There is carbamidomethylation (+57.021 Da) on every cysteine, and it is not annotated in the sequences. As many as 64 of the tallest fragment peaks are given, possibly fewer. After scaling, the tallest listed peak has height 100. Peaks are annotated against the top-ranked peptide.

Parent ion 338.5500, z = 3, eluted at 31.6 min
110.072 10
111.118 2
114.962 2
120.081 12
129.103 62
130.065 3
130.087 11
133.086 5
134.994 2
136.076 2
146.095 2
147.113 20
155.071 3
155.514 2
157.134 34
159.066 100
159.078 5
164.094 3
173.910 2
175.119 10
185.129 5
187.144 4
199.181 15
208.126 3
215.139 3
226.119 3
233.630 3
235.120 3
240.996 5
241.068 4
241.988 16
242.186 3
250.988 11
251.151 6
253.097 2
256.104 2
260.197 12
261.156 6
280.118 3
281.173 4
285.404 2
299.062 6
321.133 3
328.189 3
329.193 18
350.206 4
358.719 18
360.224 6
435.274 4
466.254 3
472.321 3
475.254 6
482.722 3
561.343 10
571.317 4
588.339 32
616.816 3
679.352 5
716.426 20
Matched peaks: y1 +K (147.113) | y2 +N (261.156) | y3 +V (360.224) | y4 +D (475.254) | y5 +I (588.339) | y6 +K (716.426) | y6 2+ (358.719) | b2 +AL (185.129) | y1-H2O (129.103) | y1-NH3 (130.087) | y6-NH3 2+ (350.206) | a2 (157.134) | IDV internal (328.189)
First choice: ALIKIDVNK
Posterior probability: 99%
Mods: none
Error: +0.1 ppm
Bond coverage: 7 of 8
Protein match: Transcriptional adapter 2-alpha (TADA2A, O75478)
Measured neutral mass: 1012.628 Da

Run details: This sample is of Homo sapiens origin. Digested with trypsin. Fragmentation = HCD.